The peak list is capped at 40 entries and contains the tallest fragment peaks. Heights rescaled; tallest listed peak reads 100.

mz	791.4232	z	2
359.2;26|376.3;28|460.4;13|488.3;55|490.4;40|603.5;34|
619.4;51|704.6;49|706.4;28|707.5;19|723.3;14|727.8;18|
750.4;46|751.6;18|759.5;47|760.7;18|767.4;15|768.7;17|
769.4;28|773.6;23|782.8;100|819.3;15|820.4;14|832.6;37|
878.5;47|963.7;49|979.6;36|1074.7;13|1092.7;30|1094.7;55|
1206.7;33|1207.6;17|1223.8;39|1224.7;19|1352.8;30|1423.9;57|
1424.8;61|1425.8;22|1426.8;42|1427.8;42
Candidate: (tmt)-EEMMQTLNK(tmt)
Probability correct: 0.99
Other candidates: none found
PTMs: a TMT 6/10/11-plex tag on the N-terminus and a TMT 6/10/11-plex tag on K9
Formula: C61[13C]8H118N14[15N]2O21S2
Monoisotopic mass: 1580.8308 Da
Precursor error: +0.7 ppm
Intensity explained: 62%
Cleavages seen: 8 of 8
Protein's organism: Homo sapiens
Measured neutral mass: 1580.832 Da
Residues the ladder does not order: none
Ions assigned: b1 = 359.2; y1 = 376.3; a2 = 460.4; b2 = 488.3; y2 = 490.4; y3 = 603.5; b3 = 619.4; y4 = 704.6; b4 = 750.4; b4 iso1 = 751.6; precursor-H2O²⁺ = 782.8; y5 = 832.6; b5 = 878.5; y6 = 963.7; b6 = 979.6; b7-H2O = 1074.7; b7 = 1092.7; y7 = 1094.7; b8 = 1206.7; b8 iso1 = 1207.6; y8 = 1223.8; y8 iso1 = 1224.7

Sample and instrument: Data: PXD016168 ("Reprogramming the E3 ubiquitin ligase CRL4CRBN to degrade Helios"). Species of origin: Homo sapiens. The sample: run type: fraction series; strain: Jurkat; material: cells; health: T-cell acute lymphoblastic leukemia cell line; time: 4 hours; tmt channels: vehicle (DMSO) x3, ALV1 1 µM, ALV2 1 µM; fraction: 18. Proteolysis: trypsin. MS instrument: Orbitrap Fusion Lumos | fragmentation: CID. Expect fragment mass errors of up to 0.5 m/z.